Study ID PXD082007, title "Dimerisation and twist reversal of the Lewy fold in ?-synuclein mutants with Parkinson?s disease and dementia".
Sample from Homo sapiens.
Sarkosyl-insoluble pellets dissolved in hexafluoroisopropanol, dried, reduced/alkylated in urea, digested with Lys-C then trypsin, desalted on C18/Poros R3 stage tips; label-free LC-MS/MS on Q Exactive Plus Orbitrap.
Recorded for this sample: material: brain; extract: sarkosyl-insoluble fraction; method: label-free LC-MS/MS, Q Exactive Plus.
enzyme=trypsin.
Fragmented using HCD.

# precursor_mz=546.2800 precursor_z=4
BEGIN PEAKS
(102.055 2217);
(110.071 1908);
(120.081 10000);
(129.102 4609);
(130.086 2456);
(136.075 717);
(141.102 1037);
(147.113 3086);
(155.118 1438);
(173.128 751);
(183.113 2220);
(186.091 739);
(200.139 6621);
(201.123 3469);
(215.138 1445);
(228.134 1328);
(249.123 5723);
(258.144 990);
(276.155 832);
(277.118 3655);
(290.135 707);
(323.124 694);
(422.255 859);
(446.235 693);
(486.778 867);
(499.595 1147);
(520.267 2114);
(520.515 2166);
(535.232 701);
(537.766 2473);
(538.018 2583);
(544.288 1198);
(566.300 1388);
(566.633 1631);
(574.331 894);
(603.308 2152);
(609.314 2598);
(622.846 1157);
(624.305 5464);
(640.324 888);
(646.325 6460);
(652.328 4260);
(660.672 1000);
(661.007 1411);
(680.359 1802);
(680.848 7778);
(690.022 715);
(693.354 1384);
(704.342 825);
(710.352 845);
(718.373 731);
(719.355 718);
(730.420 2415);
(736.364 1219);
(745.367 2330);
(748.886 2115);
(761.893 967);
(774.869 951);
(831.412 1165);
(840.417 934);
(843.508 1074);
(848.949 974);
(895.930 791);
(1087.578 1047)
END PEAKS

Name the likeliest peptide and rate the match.
1. NLEESLHDKERLAEEIEK: 99%

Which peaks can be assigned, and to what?
imm E 102.055 | imm H 110.071 | y1-H2O 129.102 | y1-NH3 130.086 | y1 147.113 | a2 200.139 | b2 228.134 | y2-H2O 258.144 | y2 276.155 | y12^3 499.595 | y14^3 566.300 | y14^3 13C 566.633 | y15^3 609.314 | y10^2 622.846 | y16^3 652.328 | y11^2 680.359 | y17^3 690.022 | y12^2 748.886 | y14^2 848.949

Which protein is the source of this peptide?
Liprin-alpha-2 (PPFIA2, O75334), residues 507 to 524.